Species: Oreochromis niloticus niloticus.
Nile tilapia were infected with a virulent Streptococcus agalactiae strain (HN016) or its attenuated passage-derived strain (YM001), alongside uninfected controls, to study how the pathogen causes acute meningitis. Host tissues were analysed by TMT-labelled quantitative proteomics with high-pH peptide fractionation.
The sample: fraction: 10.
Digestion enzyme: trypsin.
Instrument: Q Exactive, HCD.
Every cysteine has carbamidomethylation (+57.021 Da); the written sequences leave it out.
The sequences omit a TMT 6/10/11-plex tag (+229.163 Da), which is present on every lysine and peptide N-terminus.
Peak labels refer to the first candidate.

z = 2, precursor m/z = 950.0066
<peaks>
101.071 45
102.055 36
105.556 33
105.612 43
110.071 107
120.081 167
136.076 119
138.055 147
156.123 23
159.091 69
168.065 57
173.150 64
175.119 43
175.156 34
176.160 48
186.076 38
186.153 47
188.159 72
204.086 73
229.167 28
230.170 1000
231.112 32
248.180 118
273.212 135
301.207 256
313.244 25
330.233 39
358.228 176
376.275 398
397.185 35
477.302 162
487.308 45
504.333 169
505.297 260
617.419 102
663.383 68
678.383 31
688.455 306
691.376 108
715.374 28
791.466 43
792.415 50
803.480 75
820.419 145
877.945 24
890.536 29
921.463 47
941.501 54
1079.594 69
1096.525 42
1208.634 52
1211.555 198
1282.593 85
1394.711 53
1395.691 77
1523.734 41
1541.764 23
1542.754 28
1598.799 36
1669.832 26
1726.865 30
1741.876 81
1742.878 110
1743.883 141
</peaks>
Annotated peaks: y1 +K = 376.275, y2 +Q = 504.333, y3 +L = 617.419, y4 +A = 688.455, y5 +D = 803.480, y7 +EF = 1079.594, y8 +E = 1208.634, y9 +W = 1394.711, y11 +GF = 1598.799, b1 +A = 301.207, b2 +G = 358.228, b3 +F = 505.297, b4 +W = 691.376, b5 +E = 820.419, b7 +EF = 1096.525, b8 +D = 1211.555, b9 +A = 1282.593, b11 +LQ = 1523.734, y2-NH3 = 487.308, a1 = 273.212, a2 = 330.233, a3 = 477.302, a4 = 663.383, p-NH3 2+ = 941.501, immonium Q = 101.071, immonium E = 102.055, immonium F = 120.081, immonium W = 159.091, tag ion = 230.170
Proposed peptide: AGFWEEFDALQK (confidence 99%)
Mods: only the fixed ones; Calculated mass: 1897.9980 Da; Intensity explained: 69%; Cleavages seen: 10 of 11; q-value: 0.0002; From protein: Tyrosine-protein phosphatase non-receptor type (PTPN6, A0A669EKV6); Location: 253-264; Precursor neutral mass: 1897.999 Da